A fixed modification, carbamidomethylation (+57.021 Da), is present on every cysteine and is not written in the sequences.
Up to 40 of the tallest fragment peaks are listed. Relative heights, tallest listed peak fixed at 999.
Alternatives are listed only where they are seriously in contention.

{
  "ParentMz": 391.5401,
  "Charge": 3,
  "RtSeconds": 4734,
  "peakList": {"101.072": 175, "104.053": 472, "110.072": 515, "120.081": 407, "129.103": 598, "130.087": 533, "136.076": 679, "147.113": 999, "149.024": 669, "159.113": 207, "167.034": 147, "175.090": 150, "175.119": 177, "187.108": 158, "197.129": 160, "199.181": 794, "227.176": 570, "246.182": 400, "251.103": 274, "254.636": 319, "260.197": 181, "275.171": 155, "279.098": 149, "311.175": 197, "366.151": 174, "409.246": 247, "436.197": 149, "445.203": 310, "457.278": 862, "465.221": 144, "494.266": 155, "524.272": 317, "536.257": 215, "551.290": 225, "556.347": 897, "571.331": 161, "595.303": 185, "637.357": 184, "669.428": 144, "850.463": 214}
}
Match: AGGHNVLDYVK (confidence 0.99)
Modified residues: none
Chemical formula: C52H81N15O16
Backbone bonds with an ion: 8 of 10
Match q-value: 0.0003
Source protein: Isoleucine--tRNA ligase, mitochondrial (IARS2, Q5ZKA2)
Organism: Gallus gallus
Stretches of unproven order: N5-V6
Marked peaks:
101.072,a2
110.072,immonium H
129.103,y1-H2O
130.087,y1-NH3
136.076,immonium Y
147.113,y1
246.182,y2
366.151,internal GGHN
409.246,y3
494.266,y8^2
524.272,y4
536.257,b6
551.290,y10^2
637.357,y5
850.463,y7

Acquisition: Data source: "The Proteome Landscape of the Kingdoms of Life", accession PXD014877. A survey of the proteomes of about 100 taxonomically diverse organisms from all kingdoms of life (bacteria, archaea, protists, fungi, plants, animals), measured with one standardized workflow using a microstructured chromatography column. Eukaryotic digests were split into 8 high-pH reversed-phase fractions, while prokaryotes were measured as single runs. The data are used to compare proteome composition across species and to train peptide property prediction. The sample: organism: Gallus gallus; fraction: high-pH fraction 7. Peptides were generated by digestion with trypsin. Instrument: Q Exactive; fragmentation: HCD.